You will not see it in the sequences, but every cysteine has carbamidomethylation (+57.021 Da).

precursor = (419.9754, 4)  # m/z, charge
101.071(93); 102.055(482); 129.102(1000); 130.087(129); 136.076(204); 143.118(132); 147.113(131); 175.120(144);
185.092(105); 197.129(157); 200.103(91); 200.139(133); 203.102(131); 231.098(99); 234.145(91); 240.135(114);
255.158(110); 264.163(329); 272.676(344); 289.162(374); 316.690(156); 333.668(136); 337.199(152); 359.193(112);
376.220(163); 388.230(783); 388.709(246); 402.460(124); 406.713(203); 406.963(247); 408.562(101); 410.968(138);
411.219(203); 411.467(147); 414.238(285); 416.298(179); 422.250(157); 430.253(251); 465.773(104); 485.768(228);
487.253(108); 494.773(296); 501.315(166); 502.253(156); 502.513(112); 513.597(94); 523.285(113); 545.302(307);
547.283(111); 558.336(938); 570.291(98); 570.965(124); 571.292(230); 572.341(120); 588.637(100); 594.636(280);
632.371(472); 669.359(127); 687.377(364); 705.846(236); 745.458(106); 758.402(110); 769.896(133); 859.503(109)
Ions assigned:
y1 +K 147.113
y3 +LR 416.298
y5 +SE 632.371
y5^2+ 316.690
y6 +L 745.458
y7 +N 859.503
y7^2+ 430.253
y8^2+ +E 494.773
y9^2+ +T 545.302
b3 +KET 359.193
b4 +Q 487.253
y1-18 129.102
y1-17 130.087
y3-17^2+ 200.139
y8-18^2+ 485.768
b2-18 240.135
b5-18 570.291
imm(Q) 101.071
imm(E) 102.055
Possible sequences: {"KETQTTENLSELRK": "99%"}
Mods: none
Elemental formula: C69H121N21O27
Monoisotopic mass: 1675.8741 Da
Matched intensity: 33%
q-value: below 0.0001
Precursor neutral mass: 1675.872 Da
Order not fixed by the main ion series: K1-T3, S10-E11, L12-R13
Another precursor seems to contribute: KKESVEGLVNR/3 at m/z 420.24, with y1 175.120, y2 289.162, y3 388.230, y4 501.315, y5 558.336, b5 572.341, y6 687.377, b7 758.402

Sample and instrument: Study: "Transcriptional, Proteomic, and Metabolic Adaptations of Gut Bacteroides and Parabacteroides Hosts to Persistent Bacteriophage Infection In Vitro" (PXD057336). Protein cleavage by trypsin. Peptides were fragmented with HCD and the spectra were recorded on Orbitrap Exploris 480.